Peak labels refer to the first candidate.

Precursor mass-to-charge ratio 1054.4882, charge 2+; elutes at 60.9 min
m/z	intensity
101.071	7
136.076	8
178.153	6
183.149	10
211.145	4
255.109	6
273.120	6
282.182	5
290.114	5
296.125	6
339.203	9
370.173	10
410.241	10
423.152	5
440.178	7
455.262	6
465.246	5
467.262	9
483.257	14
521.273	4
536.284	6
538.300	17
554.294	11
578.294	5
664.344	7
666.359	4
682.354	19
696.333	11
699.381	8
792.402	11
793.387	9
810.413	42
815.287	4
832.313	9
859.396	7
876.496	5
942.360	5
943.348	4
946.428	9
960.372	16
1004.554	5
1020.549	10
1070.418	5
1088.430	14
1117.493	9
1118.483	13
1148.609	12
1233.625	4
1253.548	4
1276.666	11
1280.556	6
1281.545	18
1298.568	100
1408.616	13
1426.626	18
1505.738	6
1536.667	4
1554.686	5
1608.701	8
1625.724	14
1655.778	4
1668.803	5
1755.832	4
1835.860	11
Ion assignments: immonium Q = 101.071, immonium Y = 136.076, PI-CO internal = 183.149, PI internal = 211.145, b_3-H2O = 255.109, b_3 = 273.120, PIA internal = 282.182, y_2 = 296.125, QPI internal = 339.203, b_4 = 370.173, QPIA internal = 410.241, y_4-NH3 = 423.152, y_4 = 440.178, a_5 = 455.262, b_5-H2O = 465.246, QQPL internal = 467.262, b_5 = 483.257, b_6-H2O = 536.284, PIAQQ internal = 538.300, b_6 = 554.294, b_7-H2O = 664.344, b_7 = 682.354, b_8-H2O = 792.402, b_8-NH3 = 793.387, b_8 = 810.413, y_8-NH3 = 815.287, y_8 = 832.313, y_9-H2O = 942.360, y_9-NH3 = 943.348, y_9 = 960.372, b_10 = 1020.549, y_10-H2O = 1070.418, y_10 = 1088.430, b_11 = 1148.609, b_12 = 1276.666, y_12-H2O = 1280.556, y_12-NH3 = 1281.545, y_12 = 1298.568, y_13-H2O = 1408.616, y_13 = 1426.626, b_15 = 1505.738, y_14-H2O = 1536.667, y_14 = 1554.686, y_15-NH3 = 1608.701, y_15 = 1625.724, b_16 = 1668.803, b_17 = 1755.832, y_17 = 1835.860
First choice: GSQPIAQQPLQQGGDYSGNY
Match probability: 0.99
PTMs: none | Formula: C90H134N26O33 | Calculated mass: 2106.9607 Da | Intensity explained: 85% | Precursor neutral mass: 2106.962 Da | Order taken from the database: G1-Q3, P9-L10, G13-D15, N19-Y20

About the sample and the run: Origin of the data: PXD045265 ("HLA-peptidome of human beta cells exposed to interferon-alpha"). The sample analysed here came from Homo sapiens. Conditions of this sample: strain: ECN90 beta-cell line; material: pancreatic beta cells; treatment: interferon-alpha; fraction: odd HPLC fractions pool. Measurement was carried out with no protease digestion. Data acquired on Q Exactive HF.